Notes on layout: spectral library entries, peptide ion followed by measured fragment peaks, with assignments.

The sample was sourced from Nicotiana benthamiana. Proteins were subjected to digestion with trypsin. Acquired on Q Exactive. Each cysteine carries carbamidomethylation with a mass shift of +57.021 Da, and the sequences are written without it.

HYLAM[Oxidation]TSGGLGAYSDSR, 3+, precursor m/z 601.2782
101.071	9	?
110.071	20	immonium H
129.102	18	?
136.075	40	immonium Y
143.118	8	GL-CO internal
147.113	7	?
171.112	7	GL internal
173.128	7	?
175.119	14	y1
215.139	9	?
226.081	8	?
244.092	35	?
262.150	59	y2
273.134	7	a2
275.048	17	?
276.166	20	?
301.129	14	b2
311.171	13	?
316.646	7	b5++
339.166	16	?
357.176	36	?
367.173	9	b6++
396.202	6	b3-H2O
401.679	8	b7-H2O++
414.213	7	b3
430.192	8	b8-H2O++
458.702	9	b9-H2O++
464.210	19	y4
485.249	19	b4
627.272	33	y5
632.284	13	b5
698.308	16	y6
715.326	7	b6-H2O
733.346	100	?
755.330	73	y7
846.428	7	?
870.406	8	b9-CH4SO
925.436	8	y9
934.406	30	b9
982.458	17	y10
Assignment confidence: high

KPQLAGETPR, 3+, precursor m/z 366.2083
102.055	36	immonium E
110.071	100	?
112.087	13	immonium R-NH3
115.087	14	?
120.081	16	?
129.102	52	?
130.086	17	?
136.076	83	?
147.112	18	?
158.092	15	y1-NH3
175.119	90	y1
187.071	15	GE internal
193.097	26	?
207.632	22	?
226.119	23	PQ internal
226.154	31	b2
232.140	15	?
253.093	12	?
255.144	29	y2-NH3
272.171	59	y2
329.193	21	?
336.203	22	b3-H2O
339.203	13	PQL internal
345.861	52	?
347.167	11	?
354.213	55	b3
373.219	43	y3
385.239	17	?
403.229	24	?
449.759	36	?
450.267	16	b4-NH3
457.260	12	?
467.297	64	b4
486.268	17	?
502.259	14	y4
538.335	12	b5
541.273	27	y5-H2O
559.283	77	y5
595.357	17	b6
630.317	14	y6
Assignment confidence: high